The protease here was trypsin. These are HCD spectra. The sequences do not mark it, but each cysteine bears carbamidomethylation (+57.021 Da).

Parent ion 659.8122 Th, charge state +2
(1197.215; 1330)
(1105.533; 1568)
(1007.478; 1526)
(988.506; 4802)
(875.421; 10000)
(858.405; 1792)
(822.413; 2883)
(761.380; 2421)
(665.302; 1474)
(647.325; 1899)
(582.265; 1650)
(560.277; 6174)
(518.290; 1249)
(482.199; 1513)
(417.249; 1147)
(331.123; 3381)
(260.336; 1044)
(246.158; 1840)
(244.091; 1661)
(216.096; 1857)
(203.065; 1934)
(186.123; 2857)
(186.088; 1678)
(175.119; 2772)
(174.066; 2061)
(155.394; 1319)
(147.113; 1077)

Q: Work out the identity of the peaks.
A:
175.119 → y1
203.065 → b2
216.096 → internal DQ-CO
244.091 → internal DQ
331.123 → b3
417.249 → y3
518.290 → y4
647.325 → y5
761.380 → y6
858.405 → y7-NH3
875.421 → y7
988.506 → y8

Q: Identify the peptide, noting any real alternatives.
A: SDQINNETLER
Posterior probability: 90%
Next best: nothing close

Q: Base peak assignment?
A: What appears at m/z 875.421 is y7, namely the last 7 residues (NNETLER), charge 1+.

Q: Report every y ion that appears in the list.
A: y1, y3, y4, y5, y6, y7 and y8.

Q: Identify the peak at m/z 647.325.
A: The peak at m/z 647.325 is y5: the last 5 residues (ETLER), charge 1+.